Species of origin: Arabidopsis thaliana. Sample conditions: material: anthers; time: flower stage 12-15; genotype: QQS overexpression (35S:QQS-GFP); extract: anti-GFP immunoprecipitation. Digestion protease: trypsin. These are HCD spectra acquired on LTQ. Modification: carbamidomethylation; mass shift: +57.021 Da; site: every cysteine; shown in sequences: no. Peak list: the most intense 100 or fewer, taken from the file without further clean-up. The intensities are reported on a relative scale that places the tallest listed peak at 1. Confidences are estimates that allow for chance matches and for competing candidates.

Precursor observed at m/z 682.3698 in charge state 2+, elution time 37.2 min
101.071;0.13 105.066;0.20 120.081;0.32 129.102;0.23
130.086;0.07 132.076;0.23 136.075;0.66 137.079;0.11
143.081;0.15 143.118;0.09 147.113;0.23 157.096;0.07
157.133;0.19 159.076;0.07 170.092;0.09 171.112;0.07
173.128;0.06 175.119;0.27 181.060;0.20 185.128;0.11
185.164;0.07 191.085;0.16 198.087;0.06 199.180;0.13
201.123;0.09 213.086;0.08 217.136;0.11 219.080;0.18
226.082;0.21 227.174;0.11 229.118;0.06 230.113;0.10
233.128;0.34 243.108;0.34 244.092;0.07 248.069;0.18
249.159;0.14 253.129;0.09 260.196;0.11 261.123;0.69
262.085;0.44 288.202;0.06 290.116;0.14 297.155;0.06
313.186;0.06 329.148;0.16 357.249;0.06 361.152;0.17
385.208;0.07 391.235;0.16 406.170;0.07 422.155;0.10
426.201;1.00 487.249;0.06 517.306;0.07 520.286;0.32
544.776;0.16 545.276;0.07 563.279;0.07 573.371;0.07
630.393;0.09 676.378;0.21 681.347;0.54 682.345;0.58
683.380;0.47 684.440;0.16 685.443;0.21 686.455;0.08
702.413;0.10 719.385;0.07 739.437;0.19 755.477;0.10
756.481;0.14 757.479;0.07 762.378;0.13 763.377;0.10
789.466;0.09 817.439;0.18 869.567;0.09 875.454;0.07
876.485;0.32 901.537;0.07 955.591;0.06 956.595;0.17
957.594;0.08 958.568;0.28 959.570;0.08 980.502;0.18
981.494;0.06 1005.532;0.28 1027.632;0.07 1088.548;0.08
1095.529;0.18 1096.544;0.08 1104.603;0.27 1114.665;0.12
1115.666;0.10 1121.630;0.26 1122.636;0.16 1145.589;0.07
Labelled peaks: 175.119 = y1 +R | 288.202 = y2 +L | 517.306 = y4 +TQ | 630.393 = y5 +L | 901.537 = y8 +GTI | 958.568 = y9 +G | 1121.630 = y10 +Y | 243.108 = b2 +NQ | 406.170 = b3 +Y | 1104.603 = y10-NH3 | 226.082 = b2-NH3 | 101.071 = Q immonium | 136.075 = Y immonium | 137.079 = Y immonium iso1 | 959.570 = y9 iso1 | 1122.636 = y10 iso1
Peptide: NQYGGTILTQLR
Chance of being right: 0.99
Alternatives: n/a
Modified residues: none; Elemental formula: C59H98N18O19; Monoisotopic mass: 1362.7256 Da; Mass error: -0.4 ppm; Backbone bonds with an ion: 7 of 11; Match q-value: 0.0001